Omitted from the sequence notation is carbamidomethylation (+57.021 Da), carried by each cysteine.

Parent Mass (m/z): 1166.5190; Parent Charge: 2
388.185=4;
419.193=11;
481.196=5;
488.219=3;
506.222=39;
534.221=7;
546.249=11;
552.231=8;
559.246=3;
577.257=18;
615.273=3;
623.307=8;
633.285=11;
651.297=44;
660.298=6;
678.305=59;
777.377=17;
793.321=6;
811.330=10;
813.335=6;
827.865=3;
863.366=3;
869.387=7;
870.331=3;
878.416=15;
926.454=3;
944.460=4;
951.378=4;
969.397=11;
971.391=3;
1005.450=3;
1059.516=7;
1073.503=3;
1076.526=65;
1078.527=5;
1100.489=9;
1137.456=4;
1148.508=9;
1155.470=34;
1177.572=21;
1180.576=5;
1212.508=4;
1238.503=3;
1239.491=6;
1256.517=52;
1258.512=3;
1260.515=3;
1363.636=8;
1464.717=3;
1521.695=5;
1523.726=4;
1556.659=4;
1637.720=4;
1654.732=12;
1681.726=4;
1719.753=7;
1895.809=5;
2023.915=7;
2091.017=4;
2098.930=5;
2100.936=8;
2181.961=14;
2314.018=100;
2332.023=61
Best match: TYTDAVCGTGETPTTVTASQGTN, 0.99
Calculated mass: 2331.0172 Da
Error: +2.7 ppm
Bond coverage: 14 of 22
Protein match: Uncharacterized protein (AM587_10004340, A0A0W8CW84)
Species: Phytophthora nicotianae
Observed mass: 2331.023 Da
Order taken from the database: T1-D4, G8-T9, G10-E11, P13-T14, Q20-G21, T22-N23
Annotated peaks:
388.185=4 [internal TASQ];
419.193=11 [y(4)];
481.196=5 [b(4)];
488.219=3 [y(5)-H2O];
506.222=39 [y(5)];
534.221=7 [b(5)-H2O];
546.249=11 [?];
552.231=8 [b(5)];
559.246=3 [y(6)-H2O];
577.257=18 [y(6)];
615.273=3 [?];
623.307=8 [a(6)];
633.285=11 [b(6)-H2O];
651.297=44 [b(6)];
660.298=6 [y(7)-H2O];
678.305=59 [y(7)];
777.377=17 [y(8)];
793.321=6 [b(7)-H2O];
811.330=10 [b(7)];
813.335=6 [?];
827.865=3 [?];
863.366=3 [?];
869.387=7 [?];
870.331=3 [?];
878.416=15 [y(9)];
926.454=3 [?];
944.460=4 [?];
951.378=4 [b(9)-H2O];
969.397=11 [b(9)];
971.391=3 [?];
1005.450=3 [?];
1059.516=7 [y(11)-NH3];
1073.503=3 [?];
1076.526=65 [y(11)];
1078.527=5 [?];
1100.489=9 [?];
1137.456=4 [b(11)-H2O];
1148.508=9 [?];
1155.470=34 [b(11)];
1177.572=21 [y(12)];
1180.576=5 [?];
1212.508=4 [?];
1238.503=3 [b(12)-H2O];
1239.491=6 [?];
1256.517=52 [b(12)];
1258.512=3 [?];
1260.515=3 [?];
1363.636=8 [y(14)];
1464.717=3 [?];
1521.695=5 [y(16)];
1523.726=4 [?];
1556.659=4 [?];
1637.720=4 [?];
1654.732=12 [b(16)];
1681.726=4 [y(17)];
1719.753=7 [?];
1895.809=5 [b(19)-H2O];
2023.915=7 [b(20)-H2O];
2091.017=4 [?];
2098.930=5 [b(21)];
2100.936=8 [?];
2181.961=14 [b(22)-H2O];
2314.018=100 [?];
2332.023=61 [precursor]

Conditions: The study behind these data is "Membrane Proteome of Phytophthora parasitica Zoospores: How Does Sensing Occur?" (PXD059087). Organism: Phytophthora nicotianae. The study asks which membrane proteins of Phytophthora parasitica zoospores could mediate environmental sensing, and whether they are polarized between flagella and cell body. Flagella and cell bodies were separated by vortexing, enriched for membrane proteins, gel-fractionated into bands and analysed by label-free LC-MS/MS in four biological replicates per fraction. Sample conditions: material: zoospore cell body membrane fraction; time: zoospore stage; medium: V8 liquid medium, then 2% water agar for 7 days, zoospores released in water; extract: membrane-enriched (Mem-PER), SDS-PAGE gel band in-gel tryptic digest. enzyme=trypsin. Measurements were performed with timsTOF Pro as the instrument.